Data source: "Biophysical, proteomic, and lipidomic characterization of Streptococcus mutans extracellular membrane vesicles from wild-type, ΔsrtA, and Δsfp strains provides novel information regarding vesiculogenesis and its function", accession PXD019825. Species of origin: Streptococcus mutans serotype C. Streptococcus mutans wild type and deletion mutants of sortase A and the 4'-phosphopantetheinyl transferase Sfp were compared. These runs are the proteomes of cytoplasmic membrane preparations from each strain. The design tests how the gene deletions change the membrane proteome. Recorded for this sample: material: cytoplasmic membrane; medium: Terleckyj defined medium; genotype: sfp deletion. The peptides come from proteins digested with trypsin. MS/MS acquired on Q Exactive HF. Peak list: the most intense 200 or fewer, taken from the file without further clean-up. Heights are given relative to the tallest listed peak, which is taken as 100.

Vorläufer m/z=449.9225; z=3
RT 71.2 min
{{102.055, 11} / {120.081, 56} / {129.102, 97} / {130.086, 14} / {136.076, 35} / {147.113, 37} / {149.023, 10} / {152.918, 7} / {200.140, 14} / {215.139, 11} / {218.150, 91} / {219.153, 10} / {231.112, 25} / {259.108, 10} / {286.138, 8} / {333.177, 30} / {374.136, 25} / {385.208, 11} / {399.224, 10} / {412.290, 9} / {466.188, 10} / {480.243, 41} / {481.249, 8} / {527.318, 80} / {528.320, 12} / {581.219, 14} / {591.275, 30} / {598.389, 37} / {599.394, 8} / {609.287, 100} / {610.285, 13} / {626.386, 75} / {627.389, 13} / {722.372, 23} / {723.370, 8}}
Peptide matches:
- KLGLDVIEFDAK: secure, 99%
Modified residues: none
Formula: C62H102N14O19
Calculated monoisotopic mass: 1346.7446 Da
Intensity explained: 85%
Backbone bonds with an ion: 8 of 11
Source protein: Aspartate carbamoyltransferase catalytic subunit (pyrB, Q8DUP5)
Location: 70-81
Organism: Streptococcus mutans
Measured neutral mass: 1346.746 Da
Stretches of unproven order: K1-L4
Identified fragments: 609.287 [y5] | 129.102 [y1-H2O] | 218.150 [y2] | 527.318 [b5] | 626.386 [b6] | 120.081 [F immonium] | 480.243 [y4] | 598.389 [a6] | 147.113 [y1] | 591.275 [y5-H2O] | 333.177 [y3] | 722.372 [y6] | 130.086 [y1-NH3] | 200.140 [y2-H2O] | 627.389 [b6 isotope] | 610.285 [y5 isotope] | 528.320 [b5 isotope] | 102.055 [E immonium] | 385.208 [GLDV internal] | 399.224 [LGLD internal] | 219.153 [y2 isotope] | 412.290 [b4] | 599.394 [a6 isotope] | 481.249 [y4 isotope] | 723.370 [y6 isotope] | 286.138 [GLD internal]